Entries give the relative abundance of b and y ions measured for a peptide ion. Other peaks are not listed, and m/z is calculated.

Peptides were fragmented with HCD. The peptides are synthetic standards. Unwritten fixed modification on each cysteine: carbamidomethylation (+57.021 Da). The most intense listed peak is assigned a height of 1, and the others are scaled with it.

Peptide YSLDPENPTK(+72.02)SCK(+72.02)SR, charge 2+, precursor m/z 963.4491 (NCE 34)
mz[175.119] = 0.53 "y1"
mz[251.103] = 1.00 "b2"
mz[262.151] = 0.19 "y2"
mz[462.267] = 0.18 "y3"
mz[479.214] = 0.43 "b4"
mz[705.309] = 0.15 "b6"

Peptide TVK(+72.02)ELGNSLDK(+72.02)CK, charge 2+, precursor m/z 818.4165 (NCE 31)
mz[147.113] = 0.22 "y1"
mz[201.123] = 0.45 "b2"
mz[401.239] = 1.00 "b3"
mz[530.282] = 0.48 "b4"
mz[622.286] = 0.11 "y4"
mz[643.366] = 0.15 "b5"
mz[700.388] = 0.01 "b6"
mz[735.371] = 0.02 "y5"
mz[814.430] = 0.02 "b7"
mz[822.403] = 0.01 "y6"
mz[901.463] = 0.01 "b8"
mz[936.445] = 0.01 "y7"
mz[993.467] = 0.48 "y8"
mz[1129.573] = 0.01 "b10"
mz[1235.594] = 0.01 "y10"
mz[1329.690] = 0.02 "b11"

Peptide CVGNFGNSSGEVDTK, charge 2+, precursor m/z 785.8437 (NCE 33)
mz[147.113] = 0.33 "y1"
mz[248.160] = 0.76 "y2"
mz[260.106] = 0.91 "b2"
mz[317.128] = 0.94 "b3"
mz[363.187] = 0.48 "y3"
mz[431.171] = 0.23 "b4"
mz[462.256] = 0.44 "y4"
mz[578.239] = 0.21 "b5"
mz[591.298] = 0.09 "y5"
mz[648.320] = 0.43 "y6"
mz[735.352] = 0.43 "y7"
mz[822.384] = 0.45 "y8"
mz[936.427] = 0.23 "y9"
mz[993.448] = 1.00 "y10"
mz[1140.517] = 0.54 "y11"
mz[1254.560] = 0.14 "y12"
mz[1311.581] = 0.82 "y13"

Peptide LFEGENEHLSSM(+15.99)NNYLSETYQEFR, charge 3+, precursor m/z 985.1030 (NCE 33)
mz[175.119] = 0.14 "y1"
mz[261.160] = 0.21 "b2"
mz[322.187] = 0.18 "y2"
mz[390.202] = 0.03 "b3"
mz[422.203] = 0.01 "y6(2+)"
mz[447.224] = 0.02 "b4"
mz[451.230] = 0.07 "y3"
mz[579.289] = 0.10 "y4"
mz[725.336] = 0.01 "y11(2+)"
mz[742.352] = 0.16 "y5"
mz[782.357] = 0.01 "y12(2+)"
mz[809.844] = 0.04 "b14(2+)"
mz[819.352] = 0.01 "b7"
mz[843.400] = 0.28 "y6"
mz[891.375] = 0.05 "b15(2+)"
mz[956.411] = 0.10 "b8"
mz[972.442] = 0.24 "y7"
mz[1059.474] = 1.00 "y8"
mz[1067.979] = 0.01 "y17(2+)"
mz[1069.495] = 0.07 "b9"
mz[1156.527] = 0.06 "b10"
mz[1172.558] = 0.54 "y9"
mz[1243.559] = 0.01 "b11"
mz[1282.553] = 0.01 "y21(2+)"
mz[1335.622] = 0.16 "y10"
mz[1449.664] = 0.03 "y11"
mz[1504.637] = 0.02 "b13"
mz[1563.707] = 0.02 "y12"
mz[1618.680] = 0.02 "b14"
mz[1797.775] = 0.01 "y14"

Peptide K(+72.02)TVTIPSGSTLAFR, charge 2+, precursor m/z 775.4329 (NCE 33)
mz[175.119] = 0.13 "y1"
mz[302.171] = 0.15 "b2"
mz[393.224] = 0.01 "y3"
mz[401.239] = 0.06 "b3"
mz[468.251] = 0.02 "y9(2+)"
mz[502.287] = 0.06 "b4"
mz[751.410] = 0.02 "y7"
mz[838.442] = 0.03 "y8"
mz[935.495] = 1.00 "y9"
mz[1048.579] = 0.09 "y10"
mz[1149.626] = 0.18 "y11"
mz[1248.695] = 0.11 "y12"
mz[1349.742] = 0.04 "y13"

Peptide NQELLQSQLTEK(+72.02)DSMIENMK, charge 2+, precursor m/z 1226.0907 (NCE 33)
mz[243.109] = 0.96 "b2"
mz[372.151] = 1.00 "b3"
mz[392.196] = 0.13 "y3"
mz[485.235] = 0.76 "b4"
mz[521.239] = 0.49 "y4"
mz[598.320] = 0.26 "b5"
mz[634.323] = 0.18 "y5"
mz[765.363] = 0.13 "y6"
mz[852.395] = 0.42 "y7"
mz[967.422] = 0.33 "y8"
mz[1167.538] = 0.38 "y9"
mz[1296.581] = 0.20 "y10"
mz[1397.629] = 0.38 "y11"
mz[1510.713] = 0.24 "y12"
mz[1725.803] = 0.31 "y14"
mz[1853.862] = 0.16 "y15"

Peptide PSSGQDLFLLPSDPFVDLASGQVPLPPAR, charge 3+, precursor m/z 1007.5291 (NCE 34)
mz[175.119] = 0.19 "y1"
mz[185.092] = 0.03 "b2"
mz[272.124] = 0.05 "b3"
mz[343.209] = 0.06 "y3"
mz[440.262] = 0.71 "y4"
mz[457.204] = 0.14 "b5"
mz[553.346] = 0.04 "y5"
mz[572.231] = 0.21 "b6"
mz[650.398] = 1.00 "y6"
mz[685.315] = 0.13 "b7"
mz[749.467] = 0.22 "y7"
mz[832.384] = 0.17 "b8"
mz[832.462] = 0.03 "y16(2+)"
mz[877.525] = 0.10 "y8"
mz[934.547] = 0.34 "y9"
mz[945.468] = 0.28 "b9"
mz[1021.579] = 0.49 "y10"
mz[1058.552] = 0.32 "b10"
mz[1092.616] = 0.36 "y11"
mz[1205.700] = 0.13 "y12"
mz[1320.727] = 0.25 "y13"
mz[1346.721] = 0.04 "y25(2+)"
mz[1357.663] = 0.06 "b13"
mz[1419.795] = 0.06 "y14"
mz[1663.917] = 0.04 "y16"

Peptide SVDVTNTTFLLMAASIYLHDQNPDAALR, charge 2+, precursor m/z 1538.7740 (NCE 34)
mz[175.119] = 0.39 "y1"
mz[187.108] = 0.24 "b2"
mz[302.135] = 0.82 "b3"
mz[430.277] = 1.00 "y4"
mz[642.357] = 0.43 "y6"
mz[756.400] = 0.33 "y7"
mz[884.458] = 0.74 "y8"
mz[999.485] = 0.44 "y9"
mz[1136.544] = 0.61 "y10"
mz[1249.628] = 0.56 "y11"
mz[1412.692] = 0.46 "y12"
mz[1612.808] = 0.47 "y14"
mz[1683.845] = 0.61 "y15"
mz[1885.922] = 0.43 "y17"
mz[1999.007] = 0.31 "y18"

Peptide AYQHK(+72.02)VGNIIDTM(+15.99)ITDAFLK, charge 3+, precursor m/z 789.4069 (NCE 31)
mz[147.113] = 0.87 "y1"
mz[204.136] = 0.21 "y3(2+)"
mz[260.197] = 0.22 "y2"
mz[363.166] = 0.09 "b3"
mz[407.265] = 0.22 "y3"
mz[477.752] = 0.15 "y8(2+)"
mz[478.302] = 0.54 "y4"
mz[500.225] = 0.14 "b4"
mz[528.276] = 0.55 "y9(2+)"
mz[542.283] = 0.66 "b9(2+)"
mz[585.789] = 0.10 "y10(2+)"
mz[593.329] = 0.52 "y5"
mz[642.331] = 0.03 "y11(2+)"
mz[694.377] = 0.93 "y6"
mz[700.341] = 0.60 "b5"
mz[706.862] = 0.28 "b12(2+)"
mz[780.380] = 1.00 "b13(2+)"
mz[799.410] = 0.60 "b6"
mz[807.461] = 0.66 "y7"
mz[856.431] = 0.21 "b7"
mz[887.446] = 0.09 "b15(2+)"
mz[970.474] = 0.78 "b8"
mz[1055.544] = 0.31 "y9"
mz[1066.556] = 0.14 "y18(2+)"
mz[1083.558] = 0.93 "b9"
mz[1110.554] = 0.31 "b19(2+)"
mz[1170.571] = 0.38 "y10"
mz[1196.642] = 0.05 "b10"
mz[1283.655] = 0.05 "y11"
mz[1396.739] = 0.02 "y12"

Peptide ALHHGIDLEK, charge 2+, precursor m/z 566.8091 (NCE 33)
mz[147.113] = 0.69 "y1"
mz[185.128] = 0.07 "b2"
mz[276.155] = 0.22 "y2"
mz[322.187] = 0.82 "b3"
mz[372.693] = 0.22 "b7(2+)"
mz[389.239] = 0.34 "y3"
mz[406.219] = 0.44 "y7(2+)"
mz[459.246] = 0.14 "b4"
mz[474.749] = 1.00 "y8(2+)"
mz[504.266] = 0.13 "y4"
mz[516.268] = 0.11 "b5"
mz[674.372] = 0.57 "y6"
mz[744.379] = 0.43 "b7"
mz[811.431] = 0.96 "y7"
mz[857.463] = 0.19 "b8"
mz[948.490] = 0.16 "y8"
mz[986.505] = 0.33 "b9"

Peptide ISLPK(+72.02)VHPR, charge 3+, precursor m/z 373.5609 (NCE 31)
mz[175.119] = 0.19 "y1"
mz[201.123] = 0.24 "b2"
mz[272.172] = 0.22 "y2"
mz[314.207] = 0.04 "b3"
mz[354.711] = 0.03 "y5(2+)"
mz[403.238] = 1.00 "y6(2+)"
mz[409.231] = 0.10 "y3"
mz[411.260] = 0.02 "b4"
mz[459.780] = 0.09 "y7(2+)"
mz[503.296] = 0.57 "y8(2+)"
mz[508.299] = 0.15 "y4"
mz[708.415] = 0.08 "y5"
mz[805.468] = 0.39 "y6"

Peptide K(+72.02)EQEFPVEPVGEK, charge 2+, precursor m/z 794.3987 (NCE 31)
mz[147.113] = 0.70 "y1"
mz[276.155] = 0.07 "y2"
mz[330.166] = 0.68 "b2"
mz[333.177] = 0.22 "y3"
mz[427.735] = 0.20 "y8(2+)"
mz[432.245] = 0.04 "y4"
mz[458.225] = 0.56 "b3"
mz[529.298] = 1.00 "y5"
mz[530.253] = 0.01 "b8(2+)"
mz[587.267] = 0.30 "b4"
mz[629.819] = 0.12 "y11(2+)"
mz[658.341] = 0.22 "y6"
mz[734.336] = 0.04 "b5"
mz[757.409] = 0.05 "y7"
mz[854.462] = 0.90 "y8"
mz[930.457] = 0.03 "b7"
mz[1001.530] = 0.63 "y9"
mz[1130.573] = 0.15 "y10"
mz[1156.552] = 0.03 "b9"
mz[1258.631] = 0.27 "y11"

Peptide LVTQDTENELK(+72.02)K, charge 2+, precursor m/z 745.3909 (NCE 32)
mz[147.113] = 0.94 "y1"
mz[213.160] = 1.00 "b2"
mz[314.207] = 0.55 "b3"
mz[347.229] = 0.48 "y2"
mz[460.313] = 0.21 "y3"
mz[524.761] = 0.01 "y8(2+)"
mz[557.293] = 0.03 "b5"
mz[588.791] = 0.03 "y9(2+)"
mz[589.356] = 0.11 "y4"
mz[639.315] = 0.11 "y10(2+)"
mz[658.341] = 0.03 "b6"
mz[688.849] = 0.02 "y11(2+)"
mz[703.398] = 0.25 "y5"
mz[787.383] = 0.03 "b7"
mz[832.441] = 0.18 "y6"
mz[901.426] = 0.01 "b8"
mz[933.489] = 0.34 "y7"
mz[1048.516] = 0.71 "y8"
mz[1143.553] = 0.01 "b10"
mz[1176.574] = 0.17 "y9"
mz[1277.622] = 0.51 "y10"
mz[1376.690] = 0.02 "y11"